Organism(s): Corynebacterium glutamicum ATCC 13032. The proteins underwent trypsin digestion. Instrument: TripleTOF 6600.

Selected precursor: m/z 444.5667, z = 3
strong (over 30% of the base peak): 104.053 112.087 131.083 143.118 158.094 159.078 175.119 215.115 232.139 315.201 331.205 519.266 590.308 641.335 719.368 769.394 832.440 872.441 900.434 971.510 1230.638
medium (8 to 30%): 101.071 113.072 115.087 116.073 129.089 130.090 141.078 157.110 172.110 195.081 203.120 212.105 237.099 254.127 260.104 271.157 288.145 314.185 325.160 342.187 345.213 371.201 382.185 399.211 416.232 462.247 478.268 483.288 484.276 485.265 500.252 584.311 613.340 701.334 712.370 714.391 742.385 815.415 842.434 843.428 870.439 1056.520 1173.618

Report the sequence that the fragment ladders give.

At charge 3+, a precursor m/z of 444.5667 gives a neutral mass of 1330.678 Da.

y series, read from the C-terminus, beginning at water plus a proton (19.018):
y1 175.119: +156.101 = R
y2 232.139: +57.020 = G
y3 331.205: +99.066 = V
y4 462.247: +131.042 = M
y5 519.266: +57.019 = G
y6 590.308: +71.042 = A
y8 832.440: +242.132 = maybe E + L/I, or K + N; order not shown
y 1173.618: +341.178 = unidentified residues
y 1230.638: +57.020 = G
Whole peptide (MH+) minus the last y ion: 101.05 = T

Take a proton (1.007) as the start and read the b series from the N-terminus:
b2 159.078: +158.071 = maybe A + S, or G + T; order not shown
b 500.252: +341.174 = unidentified residues
b 613.340: +113.088 = L/I
b 742.385: +129.045 = E
b 870.439: +128.054 = maybe Q, or A + G; order not shown

The steps fix TG(341.174 Da)LEAGMVGR, where a mass stands for residues that they leave open. L is written for L/I.

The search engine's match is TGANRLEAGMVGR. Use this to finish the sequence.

- ANR: calculated 341.181, observed 341.174
Calculated mass 1330.678 Da; observed 1330.678 Da.

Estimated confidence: secure, 99%
Fragment ions:
104.05: immonium M
112.09: immonium R-NH3
131.08: a(2)
158.09: y(1)-NH3
159.08: b(2)
175.12: y(1)
212.11: b(3)-H2O
215.12: y(2)-NH3
232.14: y(2)
260.10: internal AGM
314.19: y(3)-NH3
331.21: y(3)
342.19: internal ANR
399.21: internal GANR
462.25: y(4)
500.25: b(5)
519.27: y(5)
590.31: y(6)
613.34: b(6)
701.33: y(7)-H2O
714.39: a(7)
742.39: b(7)
815.42: y(8)-NH3
832.44: y(8)
870.44: b(9)
971.51: y(9)-NH3
1173.62: y(11)
1230.64: y(12)